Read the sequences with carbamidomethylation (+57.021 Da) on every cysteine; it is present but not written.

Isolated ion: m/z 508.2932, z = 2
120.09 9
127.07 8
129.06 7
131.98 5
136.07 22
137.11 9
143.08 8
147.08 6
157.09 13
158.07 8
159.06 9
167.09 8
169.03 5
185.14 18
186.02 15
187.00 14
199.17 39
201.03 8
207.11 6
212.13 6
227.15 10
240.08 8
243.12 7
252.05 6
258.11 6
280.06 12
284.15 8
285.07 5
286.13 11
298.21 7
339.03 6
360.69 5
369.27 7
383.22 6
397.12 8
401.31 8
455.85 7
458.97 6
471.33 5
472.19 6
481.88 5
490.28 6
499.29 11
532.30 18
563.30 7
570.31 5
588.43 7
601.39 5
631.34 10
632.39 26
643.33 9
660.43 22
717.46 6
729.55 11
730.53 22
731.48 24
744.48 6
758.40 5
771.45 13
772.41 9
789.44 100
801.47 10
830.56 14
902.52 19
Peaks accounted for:
185.14 → y1
298.21 → y2
369.27 → y3
532.30 → y4
660.43 → y5
789.44 → y6
902.52 → y7
227.15 → b2
167.09 → y1-H2O
643.33 → y5-NH3
771.45 → y6-H2O
199.17 → a2
499.29 → parent-H2O++
136.07 → imm Y
Top candidate: LIEQYALR(+10.01)
Posterior probability: 0.99
Formula: C40[13C]6H76N8[15N]4O13
Calculated monoisotopic mass: 1014.5737 Da
Share of listed intensity explained: 41%
Bond coverage: 7 of 7
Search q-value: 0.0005
Order not shown by the fragments: none

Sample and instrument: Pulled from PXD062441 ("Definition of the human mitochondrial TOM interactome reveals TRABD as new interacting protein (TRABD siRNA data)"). Taxonomy: Homo sapiens. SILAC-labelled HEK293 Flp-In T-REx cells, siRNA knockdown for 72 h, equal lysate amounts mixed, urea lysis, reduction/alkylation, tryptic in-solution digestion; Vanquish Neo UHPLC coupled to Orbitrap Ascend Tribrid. Experimental condition: strain: HEK293 Flp-In T-REx; material: whole cell lysate; medium: SILAC DMEM high glucose with 10% dialyzed FBS; time: 72 h after siRNA transfection; silac mix: TRABD siRNA versus non-targeting siRNA. The enzyme used for digestion was trypsin. Which instrument and fragmentation? Orbitrap Ascend and HCD. Fragment tolerance: 0.5 m/z.